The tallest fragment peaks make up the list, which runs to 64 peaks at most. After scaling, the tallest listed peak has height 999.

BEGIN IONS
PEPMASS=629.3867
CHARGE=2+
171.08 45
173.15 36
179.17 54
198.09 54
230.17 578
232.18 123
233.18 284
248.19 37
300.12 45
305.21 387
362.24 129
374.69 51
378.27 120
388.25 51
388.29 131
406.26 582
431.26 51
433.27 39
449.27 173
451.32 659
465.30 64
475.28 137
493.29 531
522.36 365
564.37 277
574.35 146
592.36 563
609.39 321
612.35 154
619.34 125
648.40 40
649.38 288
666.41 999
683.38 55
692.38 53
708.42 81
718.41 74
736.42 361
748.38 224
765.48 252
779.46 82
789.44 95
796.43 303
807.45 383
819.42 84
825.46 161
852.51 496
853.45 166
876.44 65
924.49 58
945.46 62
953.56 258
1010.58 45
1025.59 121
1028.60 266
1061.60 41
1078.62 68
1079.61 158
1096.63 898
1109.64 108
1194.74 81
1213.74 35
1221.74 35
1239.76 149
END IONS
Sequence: [TMTpro]-TSVGSAK[TMTpro] (secure)
Elemental formula: C42[13C]14H98N10[15N]4O17
Bonds covered: 6 of 6
Protein: AP-1 complex subunit mu-2 (Ap1m2, Q9WVP1)
Location: 327-333
Taxon: Mus musculus
Neutral mass: 1256.759 Da
What each peak is: y4+ 666.41, y1+ 451.32, b1+ 406.26, b3+ 592.36, b2+ 493.29, y6+ 852.51, cleaved tag 305.21, b6+ 807.45, y2+ 522.36, b5+ 736.42, y3+ 609.39, b4+ 649.38, a3+ 564.37, y5+ 765.48, b3-H2O+ 574.35, b2-H2O+ 475.28, a1+ 378.27, b6-H2O+ 789.44, a6+ 779.46, a5+ 708.42, b5-H2O+ 718.41, a2+ 465.30, y4-H2O+ 648.40

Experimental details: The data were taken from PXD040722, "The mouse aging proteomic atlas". Organism: Mus musculus. Sample conditions: strain: C57BL/6J; genotype: wild type; mixed in run: ages 6, 15, 24 and 30 months. The enzyme used for digestion was trypsin. Acquisition was done on Orbitrap Fusion Lumos.